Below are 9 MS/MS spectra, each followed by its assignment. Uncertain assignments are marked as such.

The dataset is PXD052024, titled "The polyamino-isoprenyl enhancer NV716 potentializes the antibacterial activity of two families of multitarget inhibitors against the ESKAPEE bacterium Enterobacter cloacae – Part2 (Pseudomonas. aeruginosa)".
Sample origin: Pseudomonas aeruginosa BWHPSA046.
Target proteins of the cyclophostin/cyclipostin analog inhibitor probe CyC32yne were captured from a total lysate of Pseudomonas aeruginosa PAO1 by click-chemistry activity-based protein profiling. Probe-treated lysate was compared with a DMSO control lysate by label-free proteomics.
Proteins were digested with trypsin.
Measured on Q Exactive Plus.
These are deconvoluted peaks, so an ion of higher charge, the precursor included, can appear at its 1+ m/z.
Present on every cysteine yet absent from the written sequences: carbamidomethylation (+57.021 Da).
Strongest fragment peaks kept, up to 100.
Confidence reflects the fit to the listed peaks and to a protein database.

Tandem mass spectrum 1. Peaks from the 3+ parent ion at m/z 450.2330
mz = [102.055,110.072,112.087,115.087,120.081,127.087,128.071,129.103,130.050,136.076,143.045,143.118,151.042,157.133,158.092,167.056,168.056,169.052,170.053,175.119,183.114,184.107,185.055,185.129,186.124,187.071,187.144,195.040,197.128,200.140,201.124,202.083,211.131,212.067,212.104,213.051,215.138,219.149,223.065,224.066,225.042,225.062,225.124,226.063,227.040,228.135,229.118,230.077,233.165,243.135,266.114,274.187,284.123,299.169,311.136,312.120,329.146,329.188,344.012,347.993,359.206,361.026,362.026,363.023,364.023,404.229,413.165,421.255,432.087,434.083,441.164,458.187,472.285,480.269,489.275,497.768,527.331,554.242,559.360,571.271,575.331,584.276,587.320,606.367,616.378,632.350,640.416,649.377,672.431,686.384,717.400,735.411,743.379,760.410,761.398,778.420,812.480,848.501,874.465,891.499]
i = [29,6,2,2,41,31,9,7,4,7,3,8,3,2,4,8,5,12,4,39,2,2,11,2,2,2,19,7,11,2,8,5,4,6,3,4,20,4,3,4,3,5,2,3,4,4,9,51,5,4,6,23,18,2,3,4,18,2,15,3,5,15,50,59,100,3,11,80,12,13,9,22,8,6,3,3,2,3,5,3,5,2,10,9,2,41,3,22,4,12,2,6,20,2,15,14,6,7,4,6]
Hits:
1. DNVEIEGK[Carbamyl]FVR | fairly confident, 90%
Marked peaks: {"immonium E": 102.055, "immonium R-NH3": 112.087, "immonium F": 120.081, "y1-NH3": 158.092, "y1": 175.119, "a2": 202.083, "y3^2+": 211.131, "b2-H2O": 212.067, "b2-NH3": 213.051, "b2": 230.077, "y2": 274.187, "b3-H2O": 311.136, "b3-NH3": 312.120, "b3": 329.146, "y3-NH3": 404.229, "y3": 421.255, "b4-NH3": 441.164, "b4": 458.187, "b5-NH3": 554.242, "b5": 571.271, "y4-NH3": 575.331, "y5-NH3": 632.350, "y5": 649.377, "y6-H2O": 760.410, "y6-NH3": 761.398, "y6": 778.420, "y7": 891.499}

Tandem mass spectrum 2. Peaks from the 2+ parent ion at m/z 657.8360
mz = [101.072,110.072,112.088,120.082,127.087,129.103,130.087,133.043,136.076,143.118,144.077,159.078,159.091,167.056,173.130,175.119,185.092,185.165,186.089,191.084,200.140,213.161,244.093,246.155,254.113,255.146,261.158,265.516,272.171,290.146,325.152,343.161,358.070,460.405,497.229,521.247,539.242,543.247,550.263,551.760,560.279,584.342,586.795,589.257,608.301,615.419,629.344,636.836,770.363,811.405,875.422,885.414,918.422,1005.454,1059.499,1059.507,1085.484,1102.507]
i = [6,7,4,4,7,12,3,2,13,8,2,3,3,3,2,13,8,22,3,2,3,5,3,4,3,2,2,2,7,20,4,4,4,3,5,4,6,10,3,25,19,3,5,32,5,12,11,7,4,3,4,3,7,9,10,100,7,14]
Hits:
1. VLPSSAK[Carbamyl]PSDDR | leaning, 65%
Marked peaks: {"immonium R-NH3": 112.088, "y1": 175.119, "a2": 185.165, "b2": 213.161, "y2": 290.146, "PSSA internal": 343.161, "y10-NH3^2+": 543.247, "y10^2+": 551.760, "y5": 589.257, "y11^2+": 608.301, "y8": 918.422, "y9": 1005.454, "y10-NH3": 1085.484, "y10": 1102.507}

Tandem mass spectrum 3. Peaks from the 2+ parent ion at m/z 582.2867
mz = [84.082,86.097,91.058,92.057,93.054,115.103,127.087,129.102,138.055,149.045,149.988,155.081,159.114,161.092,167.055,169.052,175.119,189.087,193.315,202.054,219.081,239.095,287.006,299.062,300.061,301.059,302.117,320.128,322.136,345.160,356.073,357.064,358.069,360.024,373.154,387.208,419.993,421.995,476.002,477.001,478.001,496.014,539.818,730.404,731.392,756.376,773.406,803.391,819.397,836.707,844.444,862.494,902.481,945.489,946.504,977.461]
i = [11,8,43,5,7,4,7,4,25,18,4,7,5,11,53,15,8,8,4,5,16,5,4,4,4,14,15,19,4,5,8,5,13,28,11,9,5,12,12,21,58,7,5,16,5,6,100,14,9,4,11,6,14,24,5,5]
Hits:
1. AM[Oxidation]TAPCGK[Carbamyl]IR | tentative, 40%
Marked peaks: {"immonium L/I": 86.097, "b2-CH4SO": 155.081, "y1": 175.119, "b2": 219.081, "b3-H2O": 302.117, "b3": 320.128, "b4-H2O": 373.154, "y6^2+": 387.208, "y6-NH3": 756.376, "y6": 773.406, "y7": 844.444, "y8": 945.489}

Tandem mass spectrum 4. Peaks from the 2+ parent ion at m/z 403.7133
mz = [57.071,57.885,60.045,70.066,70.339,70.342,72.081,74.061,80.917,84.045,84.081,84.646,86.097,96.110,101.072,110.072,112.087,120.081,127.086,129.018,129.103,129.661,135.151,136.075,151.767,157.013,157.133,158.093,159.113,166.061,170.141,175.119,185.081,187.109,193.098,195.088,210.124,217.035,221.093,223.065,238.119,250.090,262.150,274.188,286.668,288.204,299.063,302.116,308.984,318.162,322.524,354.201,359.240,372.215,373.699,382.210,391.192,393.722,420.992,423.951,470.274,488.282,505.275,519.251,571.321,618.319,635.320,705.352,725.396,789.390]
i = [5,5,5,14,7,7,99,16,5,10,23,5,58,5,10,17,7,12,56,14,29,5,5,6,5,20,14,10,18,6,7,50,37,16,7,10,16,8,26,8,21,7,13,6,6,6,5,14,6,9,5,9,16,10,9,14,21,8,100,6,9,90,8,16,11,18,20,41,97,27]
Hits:
1. VSVQESR picked at isotope +2 | fairly confident, 90%
Marked peaks: {"immonium S": 60.045, "immonium V": 72.081, "immonium E-H2O": 84.045, "immonium Q": 101.072, "immonium R-NH3": 112.087, "y1-NH3": 158.093, "a2": 159.113, "y1": 175.119, "b2": 187.109, "y2": 262.150, "y3": 391.192, "y4": 519.251, "y5": 618.319, "y6": 705.352}

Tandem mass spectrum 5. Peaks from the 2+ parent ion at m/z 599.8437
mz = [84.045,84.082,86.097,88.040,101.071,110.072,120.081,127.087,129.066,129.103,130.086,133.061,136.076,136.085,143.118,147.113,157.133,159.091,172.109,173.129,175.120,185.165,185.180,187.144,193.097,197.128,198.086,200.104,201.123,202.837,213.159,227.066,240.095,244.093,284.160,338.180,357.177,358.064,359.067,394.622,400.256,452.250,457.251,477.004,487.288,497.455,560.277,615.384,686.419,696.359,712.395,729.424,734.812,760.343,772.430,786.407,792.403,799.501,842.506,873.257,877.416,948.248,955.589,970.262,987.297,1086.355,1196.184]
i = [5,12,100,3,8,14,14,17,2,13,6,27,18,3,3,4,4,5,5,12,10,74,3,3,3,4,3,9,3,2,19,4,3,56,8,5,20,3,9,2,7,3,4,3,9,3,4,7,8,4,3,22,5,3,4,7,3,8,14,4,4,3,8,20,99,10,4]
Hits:
1. DQLLAK[Carbamyl]SGPVK | leaning, 70%
Marked peaks: {"immonium Q-NH3": 84.045, "immonium K-NH3": 84.082, "immonium L/I": 86.097, "a1": 88.040, "immonium Q": 101.071, "y1-H2O": 129.103, "y1-NH3": 130.086, "y1": 147.113, "b2-NH3": 227.066, "b2": 244.093, "b3": 357.177, "y4": 400.256, "b4-H2O": 452.250, "y5": 487.288, "b6": 712.395, "y7": 729.424, "y8": 842.506, "y9": 955.589}

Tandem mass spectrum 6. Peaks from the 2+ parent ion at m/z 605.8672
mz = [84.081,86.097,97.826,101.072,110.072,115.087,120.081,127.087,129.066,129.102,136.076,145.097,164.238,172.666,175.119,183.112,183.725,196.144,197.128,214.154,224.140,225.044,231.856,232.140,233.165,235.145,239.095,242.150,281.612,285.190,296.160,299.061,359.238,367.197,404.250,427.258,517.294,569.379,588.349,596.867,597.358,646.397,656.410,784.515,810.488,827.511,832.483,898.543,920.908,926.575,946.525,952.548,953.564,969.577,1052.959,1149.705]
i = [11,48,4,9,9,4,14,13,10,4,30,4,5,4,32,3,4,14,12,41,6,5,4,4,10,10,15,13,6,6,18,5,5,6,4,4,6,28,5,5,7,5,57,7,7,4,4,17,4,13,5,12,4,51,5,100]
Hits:
1. QIAAK[Carbamyl]SPIAIR | fairly confident, 90%
Marked peaks: {"immonium L/I": 86.097, "a1": 101.072, "y1": 175.119, "a2": 214.154, "b2-H2O": 224.140, "b2": 242.150, "y5^2+": 285.190, "b3-NH3": 296.160, "y3": 359.238, "b4-NH3": 367.197, "y5": 569.379, "precursor-H2O^2+": 596.867, "precursor-NH3^2+": 597.358, "y6": 656.410, "y7-NH3": 810.488, "y7": 827.511, "y8": 898.543, "y9-NH3": 952.548, "y9": 969.577}

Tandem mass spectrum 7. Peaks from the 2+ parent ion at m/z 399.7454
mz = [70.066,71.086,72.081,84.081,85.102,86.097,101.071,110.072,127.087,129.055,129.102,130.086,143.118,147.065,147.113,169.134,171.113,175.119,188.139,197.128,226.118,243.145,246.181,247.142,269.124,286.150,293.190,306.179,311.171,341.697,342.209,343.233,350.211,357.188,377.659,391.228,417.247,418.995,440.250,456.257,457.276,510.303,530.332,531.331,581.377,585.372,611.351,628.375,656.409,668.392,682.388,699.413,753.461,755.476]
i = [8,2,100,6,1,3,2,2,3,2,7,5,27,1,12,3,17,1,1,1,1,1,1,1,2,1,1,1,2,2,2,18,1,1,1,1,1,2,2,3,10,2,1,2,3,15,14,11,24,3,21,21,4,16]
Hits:
1. VAK[Carbamyl]NPVK | fairly confident, 90%
Marked peaks: {"immonium P": 70.066, "immonium V": 72.081, "immonium K-NH3": 84.081, "y1-H2O": 129.102, "y1-NH3": 130.086, "a2": 143.118, "y1": 147.113, "PV-CO internal": 169.134, "b2": 171.113, "PV internal": 197.128, "AK[Carbamyl] internal": 243.145, "y2": 246.181, "K[Carbamyl]N internal": 286.150, "y5-NH3^2+": 306.179, "NPV internal": 311.171, "y6-NH3^2+": 341.697, "b3": 342.209, "y3": 343.233, "y6^2+": 350.211, "AK[Carbamyl]N internal": 357.188, "precursor-NH3^2+": 391.228, "y4-NH3": 440.250, "b4": 456.257, "y4": 457.276, "y5-NH3": 611.351, "y5": 628.375, "y6-NH3": 682.388, "y6": 699.413}

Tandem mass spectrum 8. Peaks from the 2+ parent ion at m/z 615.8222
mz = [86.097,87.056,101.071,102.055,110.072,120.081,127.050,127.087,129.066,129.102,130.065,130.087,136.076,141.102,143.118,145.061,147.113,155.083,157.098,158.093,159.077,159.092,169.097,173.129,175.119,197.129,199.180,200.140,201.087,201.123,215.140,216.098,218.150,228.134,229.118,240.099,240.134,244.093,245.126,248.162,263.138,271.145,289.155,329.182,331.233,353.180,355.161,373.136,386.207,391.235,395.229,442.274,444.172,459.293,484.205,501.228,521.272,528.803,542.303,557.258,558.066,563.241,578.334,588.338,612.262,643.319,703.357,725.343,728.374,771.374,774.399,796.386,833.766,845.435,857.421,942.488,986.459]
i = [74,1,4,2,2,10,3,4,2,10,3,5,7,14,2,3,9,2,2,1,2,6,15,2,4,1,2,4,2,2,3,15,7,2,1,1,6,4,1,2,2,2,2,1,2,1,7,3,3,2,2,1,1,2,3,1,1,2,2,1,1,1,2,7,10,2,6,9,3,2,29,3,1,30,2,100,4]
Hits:
1. [Formyl]-FLPAADEQIAK | fairly confident, 85%
Marked peaks: {"immonium L/I": 86.097, "immonium Q": 101.071, "immonium E": 102.055, "immonium F": 120.081, "y1-H2O": 129.102, "y1-NH3": 130.087, "PA-CO internal": 141.102, "y1": 147.113, "PA internal": 169.097, "y2-H2O": 200.140, "y2-NH3": 201.123, "y2": 218.150, "PAA internal": 240.134, "b2-H2O": 271.145, "b2": 289.155, "y3": 331.233, "PAAD internal": 355.161, "DEQ internal": 373.136, "b3": 386.207, "ADEQ internal": 444.172, "y4": 459.293, "PAADE internal": 484.205, "y5": 588.338, "PAADEQ internal": 612.262, "y6": 703.357, "y7": 774.399, "y8": 845.435, "y9": 942.488}

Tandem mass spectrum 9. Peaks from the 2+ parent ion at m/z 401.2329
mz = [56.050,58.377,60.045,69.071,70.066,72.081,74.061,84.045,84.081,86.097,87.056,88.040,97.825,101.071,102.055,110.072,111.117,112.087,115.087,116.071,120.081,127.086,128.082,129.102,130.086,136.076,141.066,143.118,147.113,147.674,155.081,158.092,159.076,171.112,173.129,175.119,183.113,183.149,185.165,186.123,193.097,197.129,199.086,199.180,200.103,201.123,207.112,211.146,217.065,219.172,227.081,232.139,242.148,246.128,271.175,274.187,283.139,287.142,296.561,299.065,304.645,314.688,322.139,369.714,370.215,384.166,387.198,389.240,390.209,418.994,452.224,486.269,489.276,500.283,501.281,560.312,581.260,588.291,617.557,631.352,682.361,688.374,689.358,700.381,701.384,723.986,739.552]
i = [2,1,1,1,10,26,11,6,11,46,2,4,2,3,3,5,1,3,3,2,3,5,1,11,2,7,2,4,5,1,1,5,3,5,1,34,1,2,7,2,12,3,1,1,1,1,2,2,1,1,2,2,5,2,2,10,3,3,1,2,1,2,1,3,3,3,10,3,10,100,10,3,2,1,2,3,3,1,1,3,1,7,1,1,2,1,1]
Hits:
1. LGAAVGASR | leaning, 80%
Marked peaks: {"immonium S": 60.045, "immonium V": 72.081, "immonium L/I": 86.097, "immonium R-NH3": 112.087, "a2": 143.118, "y1-NH3": 158.092, "b2": 171.112, "y1": 175.119, "GAA internal": 200.103, "b3": 242.148, "y4": 390.209, "y5": 489.276, "y6": 560.312, "y7": 631.352, "y8": 688.374}